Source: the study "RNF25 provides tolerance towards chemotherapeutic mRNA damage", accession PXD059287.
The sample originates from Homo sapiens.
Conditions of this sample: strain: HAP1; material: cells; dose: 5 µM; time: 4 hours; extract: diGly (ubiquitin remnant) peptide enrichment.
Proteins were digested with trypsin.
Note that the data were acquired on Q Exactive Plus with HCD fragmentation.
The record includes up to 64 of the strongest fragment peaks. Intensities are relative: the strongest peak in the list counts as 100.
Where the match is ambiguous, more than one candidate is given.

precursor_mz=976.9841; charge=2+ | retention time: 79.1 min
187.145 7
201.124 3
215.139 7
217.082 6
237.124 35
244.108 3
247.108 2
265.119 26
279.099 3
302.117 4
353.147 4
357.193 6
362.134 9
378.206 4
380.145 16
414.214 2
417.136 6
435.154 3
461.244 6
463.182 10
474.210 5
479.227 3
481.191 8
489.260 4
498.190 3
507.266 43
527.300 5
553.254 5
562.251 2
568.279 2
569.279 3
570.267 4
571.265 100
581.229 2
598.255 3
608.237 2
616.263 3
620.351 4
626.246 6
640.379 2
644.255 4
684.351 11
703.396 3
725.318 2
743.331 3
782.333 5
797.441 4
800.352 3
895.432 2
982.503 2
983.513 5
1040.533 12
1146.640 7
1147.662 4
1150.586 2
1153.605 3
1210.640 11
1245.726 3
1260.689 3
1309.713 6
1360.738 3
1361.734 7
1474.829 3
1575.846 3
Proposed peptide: TYDTYVGIGWLIPGM(ox)DK(+8)
Match probability: 99%
Lower-ranked matches: none
Error: +2.8 ppm; Share of listed intensity explained: 77%; Backbone bonds with an ion: 12 of 16; Protein: Peptidyl-prolyl cis-trans isomerase FKBP9 (FKBP9, O95302); Residues: 192-208; Stretches of unproven order: T1-Y2, G14-K17
Peak annotations:
571.265,y(5)
507.266,y(5)-64
237.124,a(2)
265.119,b(2)
380.145,b(3)
1040.533,y(9)
684.351,y(6)
1210.640,y(11)
463.182,b(4)-18
362.134,b(3)-18
481.191,b(4)
1146.640,y(11)-64
217.082,internal-DT
357.193,internal-IGW
626.246,b(5)-18
1309.713,y(12)
553.254,y(5)-18
474.210,y(4)
782.333,b(7)-18
983.513,y(8)
620.351,y(6)-64
644.255,b(5)
797.441,y(7)
302.117,internal-PGM(ox)
616.263,a(5)
1153.605,y(10)
279.099,internal-YD
743.331,b(6)
800.352,b(7)
244.108,internal-GW
725.318,b(6)-18
895.432,b(8)-18
414.214,internal-GIGW
247.108,b(2)-18